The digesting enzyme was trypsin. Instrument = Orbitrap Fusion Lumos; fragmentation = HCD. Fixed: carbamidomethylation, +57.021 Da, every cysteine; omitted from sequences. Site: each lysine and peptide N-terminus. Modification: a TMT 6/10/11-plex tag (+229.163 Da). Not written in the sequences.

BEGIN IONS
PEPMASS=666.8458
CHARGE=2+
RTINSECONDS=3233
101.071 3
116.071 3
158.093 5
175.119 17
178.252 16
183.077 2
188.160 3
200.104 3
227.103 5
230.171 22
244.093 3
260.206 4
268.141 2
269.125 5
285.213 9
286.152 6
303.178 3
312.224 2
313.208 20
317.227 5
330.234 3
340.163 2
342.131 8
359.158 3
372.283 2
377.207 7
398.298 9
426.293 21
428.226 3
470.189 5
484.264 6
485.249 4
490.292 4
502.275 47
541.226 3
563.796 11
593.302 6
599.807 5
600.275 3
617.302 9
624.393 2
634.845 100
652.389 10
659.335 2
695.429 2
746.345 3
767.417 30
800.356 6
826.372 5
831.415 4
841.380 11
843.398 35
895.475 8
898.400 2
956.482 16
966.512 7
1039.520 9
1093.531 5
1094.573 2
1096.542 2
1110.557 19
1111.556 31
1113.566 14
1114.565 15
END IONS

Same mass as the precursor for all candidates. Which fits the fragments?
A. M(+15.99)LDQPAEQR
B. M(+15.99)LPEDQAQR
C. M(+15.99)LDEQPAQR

M(+15.99)LPEDQAQR, listed as B.

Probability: 99%
Matched peaks: [(175.119, "y1"), (303.178, "y2"), (502.275, "y4"), (617.302, "y5"), (746.345, "y6"), (843.398, "y7"), (956.482, "y8"), (377.207, "b1"), (490.292, "b2"), (831.415, "b5"), (158.093, "y1-NH3"), (286.152, "y2-NH3"), (484.264, "y4-H2O"), (485.249, "y4-NH3"), (600.275, "y5-NH3"), (826.372, "y7-NH3"), (426.293, "b2-CH4SO"), (652.389, "b4-CH4SO"), (767.417, "b5-CH4SO"), (895.475, "b6-CH4SO"), (966.512, "b7-CH4SO"), (1094.573, "b8-CH4SO"), (634.845, "prec-CH4SO++"), (342.131, "internal PED"), (470.189, "internal PEDQ"), (541.226, "internal PEDQA"), (101.071, "Q immonium"), (230.171, "intact tag")]